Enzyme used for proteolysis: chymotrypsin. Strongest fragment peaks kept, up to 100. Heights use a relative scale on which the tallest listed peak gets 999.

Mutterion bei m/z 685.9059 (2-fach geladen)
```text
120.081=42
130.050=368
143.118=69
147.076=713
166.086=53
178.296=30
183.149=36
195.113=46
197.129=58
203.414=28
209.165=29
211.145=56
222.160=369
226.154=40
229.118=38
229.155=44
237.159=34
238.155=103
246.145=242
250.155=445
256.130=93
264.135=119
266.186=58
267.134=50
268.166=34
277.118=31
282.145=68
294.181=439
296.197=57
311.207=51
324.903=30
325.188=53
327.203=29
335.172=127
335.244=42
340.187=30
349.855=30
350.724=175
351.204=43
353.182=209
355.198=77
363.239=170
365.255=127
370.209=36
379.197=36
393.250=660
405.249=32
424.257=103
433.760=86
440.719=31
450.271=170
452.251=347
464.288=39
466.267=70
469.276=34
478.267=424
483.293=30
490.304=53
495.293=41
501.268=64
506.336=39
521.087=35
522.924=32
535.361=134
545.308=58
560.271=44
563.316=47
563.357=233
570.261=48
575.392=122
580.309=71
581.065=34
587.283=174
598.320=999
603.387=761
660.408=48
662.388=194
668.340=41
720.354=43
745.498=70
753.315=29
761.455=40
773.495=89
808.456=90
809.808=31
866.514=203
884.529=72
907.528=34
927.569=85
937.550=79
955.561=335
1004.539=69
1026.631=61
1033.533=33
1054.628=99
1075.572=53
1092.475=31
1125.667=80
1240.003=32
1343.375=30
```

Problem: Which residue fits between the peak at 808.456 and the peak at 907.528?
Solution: A gap of 99.072 fits valine (V), residue mass 99.068.

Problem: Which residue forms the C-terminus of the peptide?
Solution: Glutamine, i.e. Q.

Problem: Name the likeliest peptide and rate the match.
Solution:
#1 GIPPVVPLPPSAVQ, 99%

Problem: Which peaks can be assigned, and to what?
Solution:
y1: 147.076
y2: 246.145
y5: 501.268
y6: 598.320
y8: 808.456
y9: 907.528
b3: 268.166
b5: 464.288
b6: 563.357
b7: 660.408
b8: 773.495
b11: 1054.628
b12: 1125.667
y1-NH3: 130.050
y2-NH3: 229.118
y6-H2O: 580.309
b3-H2O: 250.155
a2: 143.118
a6: 535.361
a8: 745.498
a11: 1026.631
internal-PSA: 256.130
internal-PPS-H2O: 264.135
internal-PPS: 282.145
internal-PPV: 294.181
internal-PVV: 296.197
internal-PPSA: 353.182
internal-PSAV: 355.198
internal-PPVV: 393.250
internal-PLPP: 405.249
internal-PPSAV: 452.251
internal-PPVVP: 490.304
internal-PVVPL: 506.336
internal-PLPPSA: 563.316
internal-PPVVPL: 603.387

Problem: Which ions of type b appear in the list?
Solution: b3, b5, b6, b7, b8, b11 and b12.

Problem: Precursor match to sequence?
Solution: theoretical_mz=685.9057; error=+0.2 ppm.

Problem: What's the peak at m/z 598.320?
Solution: m/z 598.320 is identified as y6, representing the last 6 residues (PPSAVQ), charge 1+.

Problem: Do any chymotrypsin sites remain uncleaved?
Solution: No missed cleavages.